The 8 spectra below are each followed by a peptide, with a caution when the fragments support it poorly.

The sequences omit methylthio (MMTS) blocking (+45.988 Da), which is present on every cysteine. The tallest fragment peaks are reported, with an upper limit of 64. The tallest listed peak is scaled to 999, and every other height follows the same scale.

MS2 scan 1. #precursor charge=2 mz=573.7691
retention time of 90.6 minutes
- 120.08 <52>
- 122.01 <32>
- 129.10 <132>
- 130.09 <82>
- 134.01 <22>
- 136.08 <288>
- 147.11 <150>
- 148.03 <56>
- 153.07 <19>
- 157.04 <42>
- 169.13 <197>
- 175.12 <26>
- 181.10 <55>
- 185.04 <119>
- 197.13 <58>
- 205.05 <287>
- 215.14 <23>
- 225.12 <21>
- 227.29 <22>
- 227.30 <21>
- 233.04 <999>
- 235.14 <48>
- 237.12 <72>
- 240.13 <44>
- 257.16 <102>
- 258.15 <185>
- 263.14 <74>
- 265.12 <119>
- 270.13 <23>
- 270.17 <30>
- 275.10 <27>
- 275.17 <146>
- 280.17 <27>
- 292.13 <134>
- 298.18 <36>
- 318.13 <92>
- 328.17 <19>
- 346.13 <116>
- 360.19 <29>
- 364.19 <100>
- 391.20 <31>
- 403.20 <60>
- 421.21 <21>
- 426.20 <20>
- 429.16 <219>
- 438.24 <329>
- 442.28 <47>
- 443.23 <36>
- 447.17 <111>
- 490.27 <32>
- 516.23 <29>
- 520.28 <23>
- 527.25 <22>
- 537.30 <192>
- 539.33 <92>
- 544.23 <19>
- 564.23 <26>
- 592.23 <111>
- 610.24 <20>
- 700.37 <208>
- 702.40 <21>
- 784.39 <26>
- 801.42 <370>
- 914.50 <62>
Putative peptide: [+26.0157]-CGLTYVYQK [90%]
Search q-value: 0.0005
Residues the ladder does not order: C1-G2
Ion assignments: y1 +K at 147.11, y2 +Q at 275.17, y3 +Y at 438.24, y4 +V at 537.30, y5 +Y at 700.37, y6 +T at 801.42, y7 +L at 914.50, b2 +[+26.0157]-CG at 233.04, b3 +L at 346.13, b4 +T at 447.17, b5 +Y at 610.24, y1-H2O at 129.10, y1-NH3 at 130.09, y2-H2O at 257.16, y2-NH3 at 258.15, y3-NH3 at 421.21, y4-NH3 at 520.28, y6-NH3 at 784.39, b4-H2O at 429.16, b5-H2O at 592.23, a1 at 148.03, a2 at 205.05, a3 at 318.13, int. LT-H2O at 197.13, int. LT at 215.14, int. YV-CO at 235.14, int. TY-CO at 237.12, int. YV at 263.14, int. TY at 265.12, int. YQ at 292.13, int. TYV at 364.19, int. VYQ at 391.20, int. YVY at 426.20, int. TYVY at 527.25, Y immonium at 136.08

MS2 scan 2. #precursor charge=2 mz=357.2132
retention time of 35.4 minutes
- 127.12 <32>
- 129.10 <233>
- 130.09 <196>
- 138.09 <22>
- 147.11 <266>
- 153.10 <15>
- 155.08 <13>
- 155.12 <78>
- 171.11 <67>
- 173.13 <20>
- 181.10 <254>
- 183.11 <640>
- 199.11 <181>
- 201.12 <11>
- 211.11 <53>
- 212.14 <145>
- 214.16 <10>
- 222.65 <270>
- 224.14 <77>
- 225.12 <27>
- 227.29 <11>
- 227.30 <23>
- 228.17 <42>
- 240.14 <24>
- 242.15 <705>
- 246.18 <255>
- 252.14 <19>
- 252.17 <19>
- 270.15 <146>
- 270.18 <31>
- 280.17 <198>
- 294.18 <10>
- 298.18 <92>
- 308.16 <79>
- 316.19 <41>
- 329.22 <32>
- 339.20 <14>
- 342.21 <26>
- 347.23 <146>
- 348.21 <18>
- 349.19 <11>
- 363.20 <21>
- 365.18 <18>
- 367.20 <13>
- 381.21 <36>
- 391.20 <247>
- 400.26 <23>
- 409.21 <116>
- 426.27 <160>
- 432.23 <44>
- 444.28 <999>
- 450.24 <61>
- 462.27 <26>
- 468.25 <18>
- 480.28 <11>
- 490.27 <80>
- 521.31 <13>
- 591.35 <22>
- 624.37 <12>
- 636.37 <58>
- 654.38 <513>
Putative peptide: S[-18.0106]SLPTVK [40%]; SS[-18.0106]LPTVK [40%]
Too few site-determining ions to place the modification firmly.
Ion assignments (top candidate): y1 +K at 147.11, y2 +V at 246.18, y3 +T at 347.23, y4 +P at 444.28, y4^2+ at 222.65, b3 +S[-18.0106]SL at 270.15, b4 +P at 367.20, b5 +T at 468.25, y1-H2O at 129.10, y1-NH3 at 130.09, y2-H2O at 228.17, y3-H2O at 329.22, y4-H2O at 426.27, y5-H2O^2+ at 270.18, b3-H2O at 252.14, b4-H2O at 349.19, b5-H2O at 450.24, a3 at 242.15, a4 at 339.20, precursor-H2O^2+ at 348.21, int. PT-CO at 171.11, int. SL-CO at 173.13, int. PT-H2O at 181.10, int. SL-H2O at 183.11, int. PT at 199.11, int. SL at 201.12, int. SLP-H2O at 280.17, int. SLP at 298.18

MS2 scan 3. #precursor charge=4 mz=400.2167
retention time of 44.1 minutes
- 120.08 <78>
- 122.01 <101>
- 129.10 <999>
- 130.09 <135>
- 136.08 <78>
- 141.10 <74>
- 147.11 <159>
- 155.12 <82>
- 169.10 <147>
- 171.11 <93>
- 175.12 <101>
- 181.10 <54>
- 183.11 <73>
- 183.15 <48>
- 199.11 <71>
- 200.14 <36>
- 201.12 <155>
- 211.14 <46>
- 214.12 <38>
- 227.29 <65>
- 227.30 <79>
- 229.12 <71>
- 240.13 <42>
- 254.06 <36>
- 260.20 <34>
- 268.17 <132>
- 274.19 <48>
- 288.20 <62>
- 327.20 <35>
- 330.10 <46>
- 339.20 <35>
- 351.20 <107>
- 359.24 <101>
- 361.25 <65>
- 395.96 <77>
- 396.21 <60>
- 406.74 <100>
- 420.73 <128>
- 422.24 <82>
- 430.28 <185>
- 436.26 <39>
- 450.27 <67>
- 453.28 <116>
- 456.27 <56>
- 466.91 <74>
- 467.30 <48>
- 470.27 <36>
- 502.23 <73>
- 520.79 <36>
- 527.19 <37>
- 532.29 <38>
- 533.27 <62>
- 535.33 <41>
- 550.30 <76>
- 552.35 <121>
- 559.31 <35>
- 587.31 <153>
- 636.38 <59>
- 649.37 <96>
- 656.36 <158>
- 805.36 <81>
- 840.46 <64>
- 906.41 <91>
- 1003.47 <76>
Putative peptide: KAPAVKPTCPT[-18.0106]DTLK [55%]; KAPAVKPTCPTD[-18.0106]TLK [30%]
Too few site-determining ions to place the modification firmly.
Ion assignments (top candidate): y1 +K at 147.11, y2 +L at 260.20, y3 +T at 361.25, y5 +T[-18.0106]D at 559.31, y6 +P at 656.36, y7 +C at 805.36, y8 +T at 906.41, y9 +P at 1003.47, y9^2+ at 502.23, y13^3+ at 466.91, b2 +KA at 200.14, b5 +PAV at 467.30, y1-H2O at 129.10, y1-NH3 at 130.09, b2-NH3 at 183.11, b4-NH3 at 351.20, b5-NH3 at 450.27, precursor-NH3^4+ at 395.96, int. APA at 240.13, int. PAV at 268.17, int. KPT at 327.20, int. CPT[-18.0106] at 330.10, int. APAV at 339.20, precursor-NH3^4+ isotope at 396.21

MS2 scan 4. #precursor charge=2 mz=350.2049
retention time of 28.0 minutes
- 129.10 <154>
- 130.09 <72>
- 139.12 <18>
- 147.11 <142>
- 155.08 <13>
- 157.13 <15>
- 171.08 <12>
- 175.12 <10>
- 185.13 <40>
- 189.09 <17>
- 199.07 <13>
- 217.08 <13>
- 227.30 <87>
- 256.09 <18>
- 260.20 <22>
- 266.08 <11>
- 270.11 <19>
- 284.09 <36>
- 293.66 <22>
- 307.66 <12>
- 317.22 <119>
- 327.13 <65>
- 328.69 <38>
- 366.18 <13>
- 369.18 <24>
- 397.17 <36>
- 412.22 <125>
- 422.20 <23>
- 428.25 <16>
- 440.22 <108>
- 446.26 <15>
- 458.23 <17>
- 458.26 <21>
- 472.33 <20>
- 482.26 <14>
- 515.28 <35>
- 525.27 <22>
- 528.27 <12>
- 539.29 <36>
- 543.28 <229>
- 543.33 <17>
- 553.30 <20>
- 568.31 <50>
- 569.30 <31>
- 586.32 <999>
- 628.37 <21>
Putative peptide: IAS[-18.0106]EGLK [80%]; IASE[-18.0106]GLK [10%]
Too few site-determining ions to place the modification firmly.
Ion assignments (top candidate): y1 +K at 147.11, y2 +L at 260.20, y3 +G at 317.22, y4 +E at 446.26, y5 +S[-18.0106] at 515.28, y6 +A at 586.32, y6^2+ at 293.66, b2 +IA at 185.13, b5 +S[-18.0106]EG at 440.22, b6 +L at 553.30, y1-H2O at 129.10, y1-NH3 at 130.09, y4-H2O at 428.25, y6-H2O at 568.31, y6-NH3 at 569.30, b5-H2O at 422.20, a2 at 157.13, a5 at 412.22, int. S[-18.0106]E-CO at 171.08, int. S[-18.0106]E at 199.07, int. S[-18.0106]EG at 256.09, int. AS[-18.0106]E at 270.11, int. AS[-18.0106]EG at 327.13, int. S[-18.0106]EGL at 369.18

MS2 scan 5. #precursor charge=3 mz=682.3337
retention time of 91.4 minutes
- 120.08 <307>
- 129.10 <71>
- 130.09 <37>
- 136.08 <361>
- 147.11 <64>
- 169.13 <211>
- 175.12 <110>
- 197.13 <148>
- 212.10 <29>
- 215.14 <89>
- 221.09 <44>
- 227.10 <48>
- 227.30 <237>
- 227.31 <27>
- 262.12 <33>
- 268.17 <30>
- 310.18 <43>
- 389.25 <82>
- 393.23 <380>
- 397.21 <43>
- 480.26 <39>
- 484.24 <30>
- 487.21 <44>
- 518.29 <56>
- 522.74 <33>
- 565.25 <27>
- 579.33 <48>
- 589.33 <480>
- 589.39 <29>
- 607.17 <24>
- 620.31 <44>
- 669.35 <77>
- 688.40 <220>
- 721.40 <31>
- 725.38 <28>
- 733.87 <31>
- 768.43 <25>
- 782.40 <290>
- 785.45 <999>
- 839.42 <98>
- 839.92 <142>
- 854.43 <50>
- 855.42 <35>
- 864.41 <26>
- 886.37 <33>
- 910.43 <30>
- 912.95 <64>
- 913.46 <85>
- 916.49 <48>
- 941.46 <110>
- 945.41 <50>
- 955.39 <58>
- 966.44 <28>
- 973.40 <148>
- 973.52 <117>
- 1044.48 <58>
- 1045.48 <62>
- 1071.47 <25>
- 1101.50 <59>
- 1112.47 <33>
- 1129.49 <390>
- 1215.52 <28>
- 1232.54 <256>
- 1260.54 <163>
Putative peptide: YGFNPEVGSVGMPVAETIR with a sodium ion in place of a proton (+21.982 Da) (unlocalised) [90%]
Ion assignments: y1 +R at 175.12, y3 +TI at 389.25, y4 +E at 518.29, y5 +A at 589.33, y6 +V at 688.40, y7 +P at 785.45, y7^2+ at 393.23, y8 +M at 916.49, y9 +G at 973.52, y14^2+ at 733.87, y15^2+ +P at 782.40, y16^2+ +N at 839.42, y17^2+ +F at 912.95, y18^2+ +G at 941.46, b2 +YG at 221.09, b8 at 886.37, b9 +S at 973.40, b11 +VG at 1129.49, b12 +M at 1260.54, y7-NH3 at 768.43, b9-H2O at 955.39, b11-NH3 at 1112.47, a9 at 945.41, a11 at 1101.50, a12 at 1232.54, int. PV-CO at 169.13, int. PV at 197.13, int. NP at 212.10, int. TI at 215.14, int. FN at 262.12, int. PVA at 268.17, int. PVAE at 397.21, F immonium at 120.08, Y immonium at 136.08, y16^2+ isotope at 839.92, y17^2+ isotope at 913.46

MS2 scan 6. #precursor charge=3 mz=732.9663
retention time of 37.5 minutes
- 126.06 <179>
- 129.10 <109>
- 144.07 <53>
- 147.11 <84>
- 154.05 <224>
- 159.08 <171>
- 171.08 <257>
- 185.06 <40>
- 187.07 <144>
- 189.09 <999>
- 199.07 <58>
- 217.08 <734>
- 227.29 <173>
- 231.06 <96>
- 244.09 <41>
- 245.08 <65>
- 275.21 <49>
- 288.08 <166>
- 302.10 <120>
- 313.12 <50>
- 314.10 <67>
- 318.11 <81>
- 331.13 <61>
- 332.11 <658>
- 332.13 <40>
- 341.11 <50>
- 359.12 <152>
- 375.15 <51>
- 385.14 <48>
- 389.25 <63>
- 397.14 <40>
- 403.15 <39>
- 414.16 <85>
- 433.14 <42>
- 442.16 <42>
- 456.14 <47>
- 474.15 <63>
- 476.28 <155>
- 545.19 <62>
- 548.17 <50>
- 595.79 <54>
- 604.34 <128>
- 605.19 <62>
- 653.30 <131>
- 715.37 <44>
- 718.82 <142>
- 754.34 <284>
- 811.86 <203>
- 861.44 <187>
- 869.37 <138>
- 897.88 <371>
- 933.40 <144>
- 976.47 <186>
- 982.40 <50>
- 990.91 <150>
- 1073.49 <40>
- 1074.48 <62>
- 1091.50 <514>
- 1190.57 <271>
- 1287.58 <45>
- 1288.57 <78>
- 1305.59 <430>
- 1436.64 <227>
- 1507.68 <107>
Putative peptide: SEDAGN[+0.9840]DAMDVDDEQQSNKK [99%]
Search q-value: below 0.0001
Residues the ladder does not order: S1-E2, E14-Q15
Ion assignments: y1 +K at 147.11, y2 +K at 275.21, y3 +N at 389.25, y4 +S at 476.28, y5 +Q at 604.34, y7 +EQ at 861.44, y8 +D at 976.47, y9 +D at 1091.50, y10 +V at 1190.57, y10^2+ at 595.79, y11 +D at 1305.59, y11^2+ at 653.30, y12 +M at 1436.64, y12^2+ at 718.82, y13 +A at 1507.68, y13^2+ at 754.34, y14^2+ +D at 811.86, y15^2+ +N[+0.9840] at 869.37, y16^2+ +G at 897.88, y17^2+ +A at 933.40, y18^2+ +D at 990.91, b2 +SE at 217.08, b3 +D at 332.11, b4 +A at 403.15, y1-H2O at 129.10, y6-NH3 at 715.37, y9-H2O at 1073.49, y9-NH3 at 1074.48, y11-H2O at 1287.58, y11-NH3 at 1288.57, y18-NH3^2+ at 982.40, b2-H2O at 199.07, b3-H2O at 314.10, b4-H2O at 385.14, b5-H2O at 442.16, a2 at 189.09, a4 at 375.15, int. DA-CO at 159.08, int. DA at 187.07, int. N[+0.9840]D at 231.06, int. DAG at 244.09, int. ED at 245.08, int. GN[+0.9840]D at 288.08, int. N[+0.9840]DA at 302.10, int. DAM at 318.11, int. DAGN[+0.9840] at 359.12, int. N[+0.9840]DAM at 433.14

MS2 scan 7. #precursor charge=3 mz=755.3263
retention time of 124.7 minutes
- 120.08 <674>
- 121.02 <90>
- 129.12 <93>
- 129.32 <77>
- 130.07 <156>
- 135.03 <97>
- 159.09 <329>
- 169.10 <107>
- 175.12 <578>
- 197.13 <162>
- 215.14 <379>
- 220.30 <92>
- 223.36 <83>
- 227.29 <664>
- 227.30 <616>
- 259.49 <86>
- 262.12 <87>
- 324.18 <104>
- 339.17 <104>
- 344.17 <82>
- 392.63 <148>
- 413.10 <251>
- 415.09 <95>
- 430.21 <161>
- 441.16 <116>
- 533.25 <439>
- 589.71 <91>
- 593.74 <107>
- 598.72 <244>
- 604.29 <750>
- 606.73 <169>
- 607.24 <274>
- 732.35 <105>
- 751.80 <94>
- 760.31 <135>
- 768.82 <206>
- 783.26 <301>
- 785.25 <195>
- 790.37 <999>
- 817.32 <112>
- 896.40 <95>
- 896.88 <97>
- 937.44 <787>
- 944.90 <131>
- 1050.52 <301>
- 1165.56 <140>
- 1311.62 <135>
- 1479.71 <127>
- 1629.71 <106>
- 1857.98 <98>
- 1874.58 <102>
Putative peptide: YPQ[+0.9840]AGSCLESMLFWYEHR [65%]; YPQAGSCLESMLFWYEHR via the M+1 peak [20%]
Either deamidation, or the instrument picked a heavier isotope.
Ion assignments (top candidate): y1 +R at 175.12, y4 +YEH at 604.29, y5 +W at 790.37, y6 +F at 937.44, y7 +L at 1050.52, F immonium at 120.08, W immonium at 159.09

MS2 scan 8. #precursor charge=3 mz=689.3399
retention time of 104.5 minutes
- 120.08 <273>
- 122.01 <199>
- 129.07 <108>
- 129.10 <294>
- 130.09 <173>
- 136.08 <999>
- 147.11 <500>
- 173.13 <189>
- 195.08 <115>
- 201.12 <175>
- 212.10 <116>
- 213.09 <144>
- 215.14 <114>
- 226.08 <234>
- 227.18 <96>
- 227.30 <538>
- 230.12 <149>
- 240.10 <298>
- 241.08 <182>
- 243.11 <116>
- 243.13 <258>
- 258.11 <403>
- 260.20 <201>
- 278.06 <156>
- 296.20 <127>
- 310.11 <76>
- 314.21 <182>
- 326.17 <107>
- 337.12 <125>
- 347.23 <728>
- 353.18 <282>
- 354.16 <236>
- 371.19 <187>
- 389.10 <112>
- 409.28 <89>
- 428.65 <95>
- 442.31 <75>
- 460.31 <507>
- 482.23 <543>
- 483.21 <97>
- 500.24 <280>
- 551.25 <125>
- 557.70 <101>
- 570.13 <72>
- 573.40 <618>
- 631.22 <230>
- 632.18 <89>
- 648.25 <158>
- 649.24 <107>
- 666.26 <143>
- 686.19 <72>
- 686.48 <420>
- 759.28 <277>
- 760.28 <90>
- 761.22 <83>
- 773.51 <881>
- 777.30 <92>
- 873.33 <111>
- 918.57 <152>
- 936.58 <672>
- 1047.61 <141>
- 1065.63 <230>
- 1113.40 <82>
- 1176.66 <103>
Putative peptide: unassigned

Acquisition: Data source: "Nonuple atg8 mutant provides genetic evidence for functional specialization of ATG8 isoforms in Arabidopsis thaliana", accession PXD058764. Sample species: Arabidopsis thaliana. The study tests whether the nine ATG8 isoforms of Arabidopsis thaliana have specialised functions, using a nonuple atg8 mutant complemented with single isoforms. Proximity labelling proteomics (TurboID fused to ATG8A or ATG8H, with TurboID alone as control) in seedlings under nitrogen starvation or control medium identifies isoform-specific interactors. The sample: strain: Col-0; material: seedlings, 7-day-old; extract: streptavidin pull-down of biotinylated proteins, on-bead trypsin digest. Digestion of the proteins employed trypsin. Instrument: Orbitrap Exploris 480, HCD.